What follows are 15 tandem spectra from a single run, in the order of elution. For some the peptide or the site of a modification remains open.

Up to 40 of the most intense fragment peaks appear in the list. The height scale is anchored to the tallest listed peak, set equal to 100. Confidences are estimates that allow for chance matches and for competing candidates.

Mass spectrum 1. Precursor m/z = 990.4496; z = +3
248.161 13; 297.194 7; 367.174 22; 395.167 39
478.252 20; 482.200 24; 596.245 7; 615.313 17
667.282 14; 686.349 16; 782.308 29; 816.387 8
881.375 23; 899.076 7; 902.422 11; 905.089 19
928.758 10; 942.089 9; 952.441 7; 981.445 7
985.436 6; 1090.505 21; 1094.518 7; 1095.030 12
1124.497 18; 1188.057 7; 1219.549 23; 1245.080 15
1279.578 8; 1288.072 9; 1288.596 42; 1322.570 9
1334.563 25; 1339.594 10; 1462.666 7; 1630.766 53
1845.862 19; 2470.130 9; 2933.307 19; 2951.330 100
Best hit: DAAHSNADVKDNTPAKDESTSEAHTETK [confident, 99%]
PTMs: none
Molecular formula: C119H189N37O52
Calculated monoisotopic mass: 2968.3282 Da
Precursor error: -0.4 ppm
Explained peaks:
m/z 248.161: y2
m/z 297.194: int. PAK
m/z 367.174: a4
m/z 395.167: b4
m/z 478.252: y4
m/z 482.200: b5
m/z 596.245: b6
m/z 615.313: y5
m/z 667.282: b7
m/z 686.349: y6
m/z 782.308: b8
m/z 881.375: b9
m/z 902.422: y8
m/z 1090.505: y10
m/z 1094.518: y20++
m/z 1095.030: y20++ isotope
m/z 1124.497: b11
m/z 1219.549: y11
m/z 1279.578: y24-NH3++
m/z 1322.570: b13-NH3
m/z 1334.563: y12
m/z 1339.594: b13
m/z 1462.666: y13
m/z 1630.766: y15
m/z 1845.862: y17
m/z 2470.130: y23-H2O

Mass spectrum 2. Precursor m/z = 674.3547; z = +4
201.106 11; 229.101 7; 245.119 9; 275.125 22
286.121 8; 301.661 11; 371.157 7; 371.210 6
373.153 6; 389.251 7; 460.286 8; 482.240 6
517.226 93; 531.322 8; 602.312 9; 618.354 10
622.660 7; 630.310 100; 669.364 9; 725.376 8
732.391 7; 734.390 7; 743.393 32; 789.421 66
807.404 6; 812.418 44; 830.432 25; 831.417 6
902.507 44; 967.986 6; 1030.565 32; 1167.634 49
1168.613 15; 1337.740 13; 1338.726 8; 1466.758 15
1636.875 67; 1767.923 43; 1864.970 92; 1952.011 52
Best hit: HHNQLISPMGIEGLHQIGNSAATLR [confident, 99%]
PTMs: none
Molecular formula: C115H188N38O35S
Calculated monoisotopic mass: 2693.3820 Da
Precursor error: +2.9 ppm
Explained peaks:
m/z 201.106: int. PM-CO
m/z 229.101: int. PM
m/z 275.125: b2
m/z 286.121: int. PMG
m/z 371.157: b3-H2O
m/z 373.153: int. SPMG
m/z 389.251: y3
m/z 460.286: y4
m/z 517.226: b4
m/z 531.322: y5
m/z 602.312: a5
m/z 618.354: y6
m/z 630.310: b5
m/z 669.364: y13++
m/z 725.376: b6-H2O
m/z 732.391: y7
m/z 743.393: b6
m/z 789.421: y8
m/z 812.418: b7-H2O
m/z 830.432: b7
m/z 902.507: y9
m/z 967.986: y19-NH3++
m/z 1030.565: y10
m/z 1167.634: y11
m/z 1337.740: y13
m/z 1466.758: y14
m/z 1636.875: y16
m/z 1767.923: y17
m/z 1864.970: y18
m/z 1952.011: y19

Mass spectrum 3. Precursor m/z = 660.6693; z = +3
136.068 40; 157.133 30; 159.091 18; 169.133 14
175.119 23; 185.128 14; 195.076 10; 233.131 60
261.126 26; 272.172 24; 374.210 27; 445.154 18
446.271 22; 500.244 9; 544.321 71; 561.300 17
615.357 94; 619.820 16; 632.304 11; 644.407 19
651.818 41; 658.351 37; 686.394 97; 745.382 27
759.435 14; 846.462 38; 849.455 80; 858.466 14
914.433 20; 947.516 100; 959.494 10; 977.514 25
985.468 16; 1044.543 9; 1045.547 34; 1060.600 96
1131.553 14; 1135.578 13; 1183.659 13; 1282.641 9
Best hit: ALGGSNPTFSAQYAAGQLAR [confident, 99%]
PTMs: none
Molecular formula: C86H134N26O28
Calculated monoisotopic mass: 1978.9861 Da
Precursor error: -0.0 ppm
Explained peaks:
m/z 157.133: a2
m/z 175.119: y1
m/z 185.128: b2
m/z 500.244: b6
m/z 544.321: y5
m/z 615.357: y6
m/z 632.304: int. PTFSAQ
m/z 686.394: y7
m/z 849.455: y8
m/z 914.433: b10-H2O
m/z 977.514: y9
m/z 985.468: b11-H2O
m/z 1135.578: y11
m/z 1282.641: y12
Apparently also in the isolation window: M(ox)ILTSDAATILR (2+), giving b2 261.126, b3 374.210, y6 644.407, y7 759.435, y8 846.462, y9 947.516, y10 1060.600

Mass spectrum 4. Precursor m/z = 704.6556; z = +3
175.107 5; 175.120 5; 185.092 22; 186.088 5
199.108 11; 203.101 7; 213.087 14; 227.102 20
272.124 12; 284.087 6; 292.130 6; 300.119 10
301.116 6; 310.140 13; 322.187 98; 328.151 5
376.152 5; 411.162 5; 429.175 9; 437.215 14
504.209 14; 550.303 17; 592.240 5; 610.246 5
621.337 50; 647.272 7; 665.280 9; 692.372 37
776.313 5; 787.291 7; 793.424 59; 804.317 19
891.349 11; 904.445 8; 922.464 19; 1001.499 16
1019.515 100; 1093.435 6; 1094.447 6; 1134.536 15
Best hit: TTSPDYQGQDPETAALDFR [confident, 99%]
PTMs: none
Molecular formula: C90H134N24O35
Calculated monoisotopic mass: 2110.9443 Da
Precursor error: +0.3 ppm
Explained peaks:
m/z 175.107: a2
m/z 175.120: y1
m/z 185.092: b2-H2O
m/z 186.088: int. QG
m/z 199.108: int. PE-CO
m/z 203.101: b2
m/z 213.087: int. PD
m/z 227.102: int. PE
m/z 272.124: b3-H2O
m/z 292.130: int. YQ
m/z 300.119: int. SPD
m/z 301.116: int. GQD
m/z 310.140: int. PET-H2O
m/z 322.187: y2
m/z 328.151: int. PET
m/z 376.152: int. PDY
m/z 429.175: int. QGQD
m/z 437.215: y3
m/z 504.209: int. PDYQ
m/z 550.303: y4
m/z 621.337: y5
m/z 647.272: b6-H2O
m/z 665.280: b6
m/z 692.372: y6
m/z 776.313: b7-NH3
m/z 793.424: y7
m/z 904.445: y8-H2O
m/z 922.464: y8
m/z 1001.499: y9-H2O
m/z 1019.515: y9
m/z 1093.435: b10
m/z 1094.447: b10 isotope
m/z 1134.536: y10

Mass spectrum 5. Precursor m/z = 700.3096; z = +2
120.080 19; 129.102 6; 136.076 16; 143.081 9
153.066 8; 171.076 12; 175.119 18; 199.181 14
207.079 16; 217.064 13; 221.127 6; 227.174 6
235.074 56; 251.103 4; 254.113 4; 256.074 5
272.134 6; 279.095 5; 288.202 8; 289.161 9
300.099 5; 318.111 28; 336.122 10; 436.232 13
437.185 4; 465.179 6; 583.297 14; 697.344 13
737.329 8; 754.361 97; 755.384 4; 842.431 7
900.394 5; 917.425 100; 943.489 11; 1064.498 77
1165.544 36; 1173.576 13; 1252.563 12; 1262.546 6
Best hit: M(ox)STFYGNFFNR [confident, 99%]
PTMs: oxidation on M1
Molecular formula: C64H86N16O18S
Calculated monoisotopic mass: 1398.6027 Da
Precursor error: +1.4 ppm
Explained peaks:
m/z 120.080: F immonium
m/z 136.076: Y immonium
m/z 171.076: b2-CH4SO
m/z 175.119: y1
m/z 207.079: a2
m/z 217.064: b2-H2O
m/z 235.074: b2
m/z 272.134: y2-NH3
m/z 289.161: y2
m/z 318.111: b3-H2O
m/z 336.122: b3
m/z 436.232: y3
m/z 465.179: b4-H2O
m/z 583.297: y4
m/z 697.344: y5
m/z 737.329: y6-NH3
m/z 754.361: y6
m/z 900.394: y7-NH3
m/z 917.425: y7
m/z 1064.498: y8
m/z 1165.544: y9
m/z 1252.563: y10

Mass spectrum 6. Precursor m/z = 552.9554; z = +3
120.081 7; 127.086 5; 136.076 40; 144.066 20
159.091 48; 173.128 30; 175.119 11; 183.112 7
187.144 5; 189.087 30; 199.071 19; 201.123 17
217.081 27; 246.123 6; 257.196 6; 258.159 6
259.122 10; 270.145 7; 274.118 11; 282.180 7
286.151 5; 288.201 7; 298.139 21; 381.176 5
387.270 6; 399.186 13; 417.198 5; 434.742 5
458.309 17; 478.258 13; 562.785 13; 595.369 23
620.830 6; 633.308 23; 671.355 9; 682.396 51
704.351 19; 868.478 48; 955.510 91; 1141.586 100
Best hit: DTVTVWSWSHAVLR [confident, 99%]
PTMs: none
Molecular formula: C76H113N21O21
Calculated monoisotopic mass: 1655.8420 Da
Precursor error: +1.4 ppm
Explained peaks:
m/z 159.091: W immonium
m/z 173.128: int. TV-CO
m/z 175.119: y1
m/z 183.112: int. TV-H2O
m/z 189.087: a2
m/z 199.071: b2-H2O
m/z 201.123: int. TV
m/z 217.081: b2
m/z 246.123: int. WS-CO
m/z 274.118: int. WS
m/z 288.201: y2
m/z 298.139: b3-H2O
m/z 387.270: y3
m/z 399.186: b4-H2O
m/z 417.198: b4
m/z 434.742: y7++
m/z 458.309: y4
m/z 478.258: y8++
m/z 562.785: y9-NH3++
m/z 595.369: y5
m/z 620.830: y10++
m/z 671.355: y11++
m/z 682.396: y6
m/z 868.478: y7
m/z 955.510: y8
m/z 1141.586: y9

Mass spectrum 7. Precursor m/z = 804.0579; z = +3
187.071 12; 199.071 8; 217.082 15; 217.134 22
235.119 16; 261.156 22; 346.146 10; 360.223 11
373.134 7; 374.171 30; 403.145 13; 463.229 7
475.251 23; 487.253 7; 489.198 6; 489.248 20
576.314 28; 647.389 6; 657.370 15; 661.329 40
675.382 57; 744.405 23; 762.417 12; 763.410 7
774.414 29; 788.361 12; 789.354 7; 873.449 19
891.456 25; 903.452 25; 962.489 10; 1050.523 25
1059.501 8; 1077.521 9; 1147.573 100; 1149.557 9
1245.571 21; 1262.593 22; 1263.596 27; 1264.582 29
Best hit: HPEVLVSEADADPFEIWDVNK [confident, 99%]
PTMs: none
Molecular formula: C109H160N26O36
Calculated monoisotopic mass: 2409.1489 Da
Precursor error: +1.2 ppm
Explained peaks:
m/z 187.071: int. AD
m/z 199.071: int. SE-H2O
m/z 217.082: int. SE
m/z 235.119: b2
m/z 261.156: y2
m/z 360.223: y3
m/z 373.134: int. ADAD
m/z 374.171: int. PFE
m/z 403.145: int. SEAD
m/z 463.229: b4
m/z 475.251: y4
m/z 487.253: int. PFEI
m/z 489.198: int. DPFE
m/z 576.314: b5
m/z 647.389: a6
m/z 657.370: b6-H2O
m/z 661.329: y5
m/z 675.382: b6
m/z 744.405: b7-H2O
m/z 762.417: b7
m/z 774.414: y6
m/z 788.361: int. PFEIWD
m/z 873.449: b8-H2O
m/z 891.456: b8
m/z 903.452: y7
m/z 962.489: b9
m/z 1050.523: y8
m/z 1059.501: b10-H2O
m/z 1077.521: b10
m/z 1147.573: y9
m/z 1245.571: b12-H2O
m/z 1262.593: y10
m/z 1263.596: y10 isotope

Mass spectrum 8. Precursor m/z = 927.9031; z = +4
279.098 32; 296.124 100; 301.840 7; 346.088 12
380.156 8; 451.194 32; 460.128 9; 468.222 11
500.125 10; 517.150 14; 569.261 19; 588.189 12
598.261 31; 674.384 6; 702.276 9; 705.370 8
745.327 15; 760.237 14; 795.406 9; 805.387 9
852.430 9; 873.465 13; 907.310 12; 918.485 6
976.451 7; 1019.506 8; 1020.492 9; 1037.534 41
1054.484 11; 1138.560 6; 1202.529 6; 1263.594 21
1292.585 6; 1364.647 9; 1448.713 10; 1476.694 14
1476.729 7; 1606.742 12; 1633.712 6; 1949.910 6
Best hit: NAGPGAFFKFPEGGVESSGNGGAGNSFGDAGNDDDLYN [tentative, 60%]
Explained peaks:
m/z 279.098: y2-NH3
m/z 296.124: y2
m/z 346.088: int. DDD
m/z 380.156: b5-NH3
m/z 451.194: b6-NH3
m/z 460.128: int. NDDD
m/z 468.222: b6
m/z 569.261: int. PEGGVE
m/z 598.261: b7-NH3
m/z 745.327: b8-NH3
m/z 1019.506: b10-H2O
m/z 1020.492: b10-NH3
m/z 1037.534: b10
m/z 1476.729: b15

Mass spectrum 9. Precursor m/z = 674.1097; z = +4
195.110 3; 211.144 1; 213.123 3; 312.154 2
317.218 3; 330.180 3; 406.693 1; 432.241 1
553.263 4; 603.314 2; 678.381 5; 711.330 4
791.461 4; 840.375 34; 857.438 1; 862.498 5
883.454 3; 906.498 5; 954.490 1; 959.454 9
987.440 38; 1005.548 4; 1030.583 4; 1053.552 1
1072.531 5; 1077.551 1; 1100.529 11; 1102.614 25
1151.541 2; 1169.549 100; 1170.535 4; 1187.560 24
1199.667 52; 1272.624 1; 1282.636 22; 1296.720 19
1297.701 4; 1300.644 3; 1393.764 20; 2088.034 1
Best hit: RMQHSAEFISIPPPPVDLFVDAVK [confident, 99%]
PTMs: none
Molecular formula: C124H193N31O34S
Calculated monoisotopic mass: 2692.4047 Da
Precursor error: +1.9 ppm
Explained peaks:
m/z 211.144: int. IP
m/z 312.154: int. PVD
m/z 317.218: y3
m/z 432.241: y4
m/z 553.263: b4
m/z 603.314: int. PPPPVD
m/z 678.381: y6
m/z 711.330: b6
m/z 791.461: y7
m/z 840.375: b7
m/z 906.498: y8
m/z 959.454: a8
m/z 987.440: b8
m/z 1005.548: y9
m/z 1072.531: a9
m/z 1100.529: b9
m/z 1102.614: y10
m/z 1169.549: b10-H2O
m/z 1170.535: b10-NH3
m/z 1187.560: b10
m/z 1199.667: y11
m/z 1282.636: b11-H2O
m/z 1296.720: y12
m/z 1300.644: b11
m/z 1393.764: y13

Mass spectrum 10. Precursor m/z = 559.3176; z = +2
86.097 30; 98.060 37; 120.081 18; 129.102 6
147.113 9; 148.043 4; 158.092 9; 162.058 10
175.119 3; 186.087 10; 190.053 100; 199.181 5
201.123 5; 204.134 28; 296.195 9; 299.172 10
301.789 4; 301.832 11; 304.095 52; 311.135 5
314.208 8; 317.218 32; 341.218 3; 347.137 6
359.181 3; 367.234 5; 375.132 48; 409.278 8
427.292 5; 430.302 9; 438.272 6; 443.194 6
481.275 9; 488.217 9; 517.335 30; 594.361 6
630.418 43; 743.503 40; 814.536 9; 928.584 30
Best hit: (ac)-M(ox)NALISILGK [confident, 99%]
PTMs: acetylation on the N-terminus and oxidation on M1
Molecular formula: C49H88N12O15S
Calculated monoisotopic mass: 1116.6213 Da
Precursor error: -0.6 ppm
Explained peaks:
m/z 86.097: L/I immonium
m/z 129.102: y1-H2O
m/z 147.113: y1
m/z 158.092: int. NA-CO
m/z 162.058: a1
m/z 186.087: int. NA
m/z 190.053: b1
m/z 201.123: int. IS
m/z 204.134: y2
m/z 296.195: int. LIS-H2O
m/z 299.172: int. NAL
m/z 304.095: b2
m/z 311.135: b3-CH4SO
m/z 314.208: int. LIS
m/z 317.218: y3
m/z 347.137: a3
m/z 375.132: b3
m/z 427.292: int. LISI
m/z 430.302: y4
m/z 488.217: b4
m/z 517.335: y5
m/z 630.418: y6
m/z 743.503: y7
m/z 814.536: y8
m/z 928.584: y9

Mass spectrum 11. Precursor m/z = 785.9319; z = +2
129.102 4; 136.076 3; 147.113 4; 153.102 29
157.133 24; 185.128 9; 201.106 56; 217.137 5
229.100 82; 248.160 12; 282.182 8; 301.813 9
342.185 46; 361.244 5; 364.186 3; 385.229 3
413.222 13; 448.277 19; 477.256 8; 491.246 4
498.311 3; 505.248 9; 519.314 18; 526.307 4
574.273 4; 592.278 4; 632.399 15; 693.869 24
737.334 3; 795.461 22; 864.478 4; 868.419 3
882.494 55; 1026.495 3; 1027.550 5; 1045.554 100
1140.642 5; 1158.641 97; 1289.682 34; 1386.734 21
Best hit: ALPMLYSYLASLTK [confident, 99%]
PTMs: none
Molecular formula: C74H119N15O20S
Calculated monoisotopic mass: 1569.8477 Da
Precursor error: +1.0 ppm
Explained peaks:
m/z 129.102: y1-H2O
m/z 136.076: Y immonium
m/z 147.113: y1
m/z 157.133: a2
m/z 185.128: b2
m/z 201.106: int. PM-CO
m/z 229.100: int. PM
m/z 248.160: y2
m/z 282.182: b3
m/z 342.185: int. LPM
m/z 361.244: y3
m/z 364.186: int. LYS
m/z 385.229: a4
m/z 413.222: b4
m/z 448.277: y4
m/z 498.311: a5
m/z 505.248: int. PMLY
m/z 519.314: y5
m/z 526.307: b5
m/z 592.278: int. PMLYS
m/z 632.399: y6
m/z 693.869: y12++
m/z 795.461: y7
m/z 864.478: y8-H2O
m/z 882.494: y8
m/z 1027.550: y9-H2O
m/z 1045.554: y9
m/z 1158.641: y10
m/z 1289.682: y11
m/z 1386.734: y12

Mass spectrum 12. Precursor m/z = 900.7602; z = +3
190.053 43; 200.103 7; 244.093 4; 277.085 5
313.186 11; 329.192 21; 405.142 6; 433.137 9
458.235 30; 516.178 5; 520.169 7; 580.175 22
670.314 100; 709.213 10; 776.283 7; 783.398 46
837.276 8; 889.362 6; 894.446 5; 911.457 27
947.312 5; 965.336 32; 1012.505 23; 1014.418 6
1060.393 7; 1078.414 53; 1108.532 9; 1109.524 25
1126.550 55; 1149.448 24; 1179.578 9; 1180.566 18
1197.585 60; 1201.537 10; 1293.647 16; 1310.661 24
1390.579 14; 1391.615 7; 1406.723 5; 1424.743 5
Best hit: (ac)-M(ox)DQM(ox)EQQLAQLLANTQLPDEGPR [confident, 99%]
PTMs: acetylation on the N-terminus, oxidation on M1 and oxidation on M4
Molecular formula: C111H182N32O42S2
Calculated monoisotopic mass: 2699.2531 Da
Precursor error: +2.1 ppm
Explained peaks:
m/z 190.053: b1
m/z 200.103: int. AQ
m/z 244.093: int. DQ
m/z 277.085: a2
m/z 313.186: int. QLA
m/z 329.192: y3
m/z 405.142: a3
m/z 433.137: b3
m/z 458.235: y4
m/z 516.178: b4-CH4SO
m/z 520.169: int. DQM(ox)E
m/z 580.175: b4
m/z 670.314: y6
m/z 709.213: b5
m/z 783.398: y7
m/z 837.276: b6
m/z 911.457: y8
m/z 947.312: b7-H2O
m/z 965.336: b7
m/z 1012.505: y9
m/z 1014.418: b8-CH4SO
m/z 1078.414: b8
m/z 1108.532: y10-H2O
m/z 1109.524: y10-NH3
m/z 1126.550: y10
m/z 1149.448: b9
m/z 1179.578: y11-H2O
m/z 1180.566: y11-NH3
m/z 1197.585: y11
m/z 1293.647: y12-NH3
m/z 1310.661: y12
m/z 1406.723: y13-NH3

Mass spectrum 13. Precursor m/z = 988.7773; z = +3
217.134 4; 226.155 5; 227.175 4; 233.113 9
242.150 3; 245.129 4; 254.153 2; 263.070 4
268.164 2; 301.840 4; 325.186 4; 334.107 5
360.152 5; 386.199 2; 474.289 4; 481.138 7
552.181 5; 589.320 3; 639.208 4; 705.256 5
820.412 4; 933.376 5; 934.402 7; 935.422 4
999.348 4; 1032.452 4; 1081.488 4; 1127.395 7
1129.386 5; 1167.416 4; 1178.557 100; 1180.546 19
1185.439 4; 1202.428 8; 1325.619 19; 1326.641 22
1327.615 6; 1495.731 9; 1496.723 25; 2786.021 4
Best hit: DM(ox)AM(ox)ASEETFGPVAGLFPFDTEDEVVK [fairly confident, 90%]
PTMs: oxidation on M2 and oxidation on M4
Molecular formula: C130H194N28O47S2
Calculated monoisotopic mass: 2963.3093 Da
Precursor error: +0.3 ppm
Explained peaks:
m/z 217.134: int. FP-CO
m/z 242.150: int. AGL
m/z 245.129: int. FP
m/z 263.070: b2
m/z 268.164: int. PVA
m/z 325.186: int. GPVA
m/z 334.107: b3
m/z 360.152: int. PFD
m/z 474.289: y4
m/z 481.138: b4
m/z 552.181: b5
m/z 589.320: y5
m/z 639.208: b6
m/z 1081.488: y9
m/z 1127.395: b10-H2O
m/z 1178.557: y10
m/z 1202.428: b11
m/z 1325.619: y11
m/z 1495.731: y13

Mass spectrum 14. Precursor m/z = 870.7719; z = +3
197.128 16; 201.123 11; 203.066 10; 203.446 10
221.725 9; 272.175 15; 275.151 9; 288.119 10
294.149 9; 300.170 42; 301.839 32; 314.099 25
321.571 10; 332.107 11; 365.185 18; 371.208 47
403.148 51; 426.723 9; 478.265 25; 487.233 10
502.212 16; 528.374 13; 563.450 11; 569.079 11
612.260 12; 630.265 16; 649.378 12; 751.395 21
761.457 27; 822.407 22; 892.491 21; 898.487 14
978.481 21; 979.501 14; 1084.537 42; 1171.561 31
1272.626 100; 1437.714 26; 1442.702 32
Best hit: DSEAVGAVGTSTVGSSEAIMLAVLAM(ox)K [fairly confident, 90%]
PTMs: oxidation on M26
Molecular formula: C109H188N28O41S2
Calculated monoisotopic mass: 2609.2928 Da
Precursor error: +0.4 ppm
Explained peaks:
m/z 203.066: b2
m/z 288.119: int. SEA
m/z 294.149: y2
m/z 314.099: b3-H2O
m/z 332.107: b3
m/z 365.185: y3
m/z 403.148: b4
m/z 478.265: y4
m/z 502.212: b5
m/z 612.260: b7-H2O
m/z 630.265: b7
m/z 761.457: y7
m/z 892.491: y8

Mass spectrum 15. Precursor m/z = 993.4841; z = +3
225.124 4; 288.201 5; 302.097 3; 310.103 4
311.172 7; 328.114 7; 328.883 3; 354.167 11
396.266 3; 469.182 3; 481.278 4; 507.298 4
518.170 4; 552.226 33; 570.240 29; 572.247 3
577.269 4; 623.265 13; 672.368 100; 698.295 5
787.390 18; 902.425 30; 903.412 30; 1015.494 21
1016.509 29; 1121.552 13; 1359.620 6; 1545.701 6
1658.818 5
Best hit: (pyro)-QLEDTAGPVNITVIDADDLLDDPEGTLR [fairly confident, 90%]
PTMs: cyclisation to pyroglutamate on the N-terminus
Molecular formula: C127H204N32O50
Calculated monoisotopic mass: 2977.4404 Da
Precursor error: -3.3 ppm
Explained peaks:
m/z 225.124: b2
m/z 288.201: y2
m/z 302.097: int. DAD
m/z 311.172: int. PVN
m/z 328.114: int. DDP
m/z 354.167: b3
m/z 552.226: b5-H2O
m/z 570.240: b5
m/z 623.265: b6-H2O
m/z 672.368: y6
m/z 698.295: b7
m/z 787.390: y7
m/z 902.425: y8
m/z 1015.494: y9
m/z 1121.552: b11

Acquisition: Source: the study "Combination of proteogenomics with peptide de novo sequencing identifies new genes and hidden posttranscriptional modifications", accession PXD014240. Species of origin: Sordaria macrospora. Sample conditions: strain: R19027 (wild type); genotype: wild type; genome: PRJNA391581; material: mycelium; time: 7 days; medium: BMM liquid medium; method: trypsin digestion, pH 8. Protease for the digest: trypsin.